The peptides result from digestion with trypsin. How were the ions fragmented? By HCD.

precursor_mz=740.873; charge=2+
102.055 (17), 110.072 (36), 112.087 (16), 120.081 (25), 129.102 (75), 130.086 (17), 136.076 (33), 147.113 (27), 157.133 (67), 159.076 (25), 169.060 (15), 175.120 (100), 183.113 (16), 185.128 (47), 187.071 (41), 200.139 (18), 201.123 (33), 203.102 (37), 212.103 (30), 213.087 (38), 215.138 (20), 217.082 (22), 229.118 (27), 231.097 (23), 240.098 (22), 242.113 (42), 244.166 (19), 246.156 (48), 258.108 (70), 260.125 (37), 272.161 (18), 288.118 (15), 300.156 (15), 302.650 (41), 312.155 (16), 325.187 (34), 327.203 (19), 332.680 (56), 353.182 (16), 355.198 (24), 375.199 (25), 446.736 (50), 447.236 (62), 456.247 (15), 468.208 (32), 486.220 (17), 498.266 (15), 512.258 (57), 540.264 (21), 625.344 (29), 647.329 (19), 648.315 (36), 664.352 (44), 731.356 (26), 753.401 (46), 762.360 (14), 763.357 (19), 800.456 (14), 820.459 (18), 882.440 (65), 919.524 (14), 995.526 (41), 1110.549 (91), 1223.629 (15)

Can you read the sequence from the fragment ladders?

Since the precursor at m/z 740.873 has charge 2+, its neutral mass is 1479.731 Da.

The y ions, taken from the C-terminus, build up from water plus a proton (19.018):
y1 175.120: +156.102 = R
y2 246.156: +71.036 = A
y3 375.199: +129.043 = E
y4 512.258: +137.059 = H
y5 625.344: +113.086 = L/I
y6 753.401: +128.057 = Q
y7 882.440: +129.039 = E
y8 995.526: +113.086 = L/I
y9 1110.549: +115.023 = D
y10 1223.629: +113.080 = L/I
Whole peptide (MH+) minus the last y ion: 257.11 = a gap consistent with A + W, or E + Q

Start at 1.007 (a proton) and follow the b series from the N-terminus:
b 187.071: +186.064 = a gap consistent with W, or A + D, or E + G
b 258.108: +71.037 = A
b 486.220: +228.112 = a gap consistent with D + L/I, or E + V, or M + P

These steps get as far as <gap 186.064>ALDLEQLHEAR, leaving the gaps open. Mass does not tell L from I, so L stands for either.

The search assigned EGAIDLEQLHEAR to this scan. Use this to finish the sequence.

The gap of 186.064 is EG, calculated 186.064.
Its calculated mass is 1479.732 Da, and the precursor gives 1479.731.

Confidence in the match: 0.99
Matched peaks: y1 at 175.120 | y9 at 1110.549 | b3 at 258.108 | y7 at 882.440 | y4 at 512.258 | y2 at 246.156 | y6 at 753.401 | b2 at 187.071 | y8 at 995.526 | H immonium at 110.072 | b5-H2O at 468.208 | y5 at 625.344 | a2 at 159.076 | y3 at 375.199 | b3-H2O at 240.098 | a1 at 102.055 | b5 at 486.220 | b4-H2O at 353.182 | R-NH3 immonium at 112.087 | int. AID at 300.156 | y10 at 1223.629 | y8++ at 498.266 | b2-H2O at 169.060